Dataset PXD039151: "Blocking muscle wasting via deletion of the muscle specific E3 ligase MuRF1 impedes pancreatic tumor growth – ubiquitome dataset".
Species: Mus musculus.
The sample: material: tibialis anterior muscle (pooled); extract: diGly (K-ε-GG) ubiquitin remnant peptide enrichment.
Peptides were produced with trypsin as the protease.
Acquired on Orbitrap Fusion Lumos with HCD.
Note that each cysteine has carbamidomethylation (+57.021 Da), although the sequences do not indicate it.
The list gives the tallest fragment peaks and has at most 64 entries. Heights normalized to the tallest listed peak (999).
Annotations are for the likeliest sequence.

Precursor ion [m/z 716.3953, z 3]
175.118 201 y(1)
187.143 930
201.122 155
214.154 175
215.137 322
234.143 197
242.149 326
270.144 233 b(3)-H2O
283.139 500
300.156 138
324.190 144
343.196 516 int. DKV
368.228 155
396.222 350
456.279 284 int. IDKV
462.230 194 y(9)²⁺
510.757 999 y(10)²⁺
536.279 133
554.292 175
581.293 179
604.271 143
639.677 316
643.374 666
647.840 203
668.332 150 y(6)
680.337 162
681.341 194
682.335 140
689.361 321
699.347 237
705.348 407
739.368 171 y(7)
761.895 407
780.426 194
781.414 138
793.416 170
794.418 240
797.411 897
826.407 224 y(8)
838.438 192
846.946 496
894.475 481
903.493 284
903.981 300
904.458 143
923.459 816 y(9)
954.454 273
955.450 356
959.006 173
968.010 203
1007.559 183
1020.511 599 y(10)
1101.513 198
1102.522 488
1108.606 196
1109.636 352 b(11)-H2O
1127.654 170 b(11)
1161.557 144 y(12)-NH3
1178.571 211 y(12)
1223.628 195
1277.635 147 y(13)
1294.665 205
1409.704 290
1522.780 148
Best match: SSILLIDKVSAPPSAASTFSR (fairly high)
PTMs: none
Molecular formula: C95H159N25O31
Theoretical neutral mass: 2146.1634 Da
Backbone bonds with an ion: 8 of 20
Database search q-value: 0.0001
Source protein: Synaptopodin (Synpo, Q8CC35)
Protein positions: 384-404
Organism: Mus musculus
Measured neutral mass: 2146.164 Da
Order not shown by the fragments: S1-K8, S10-A11, A16-S20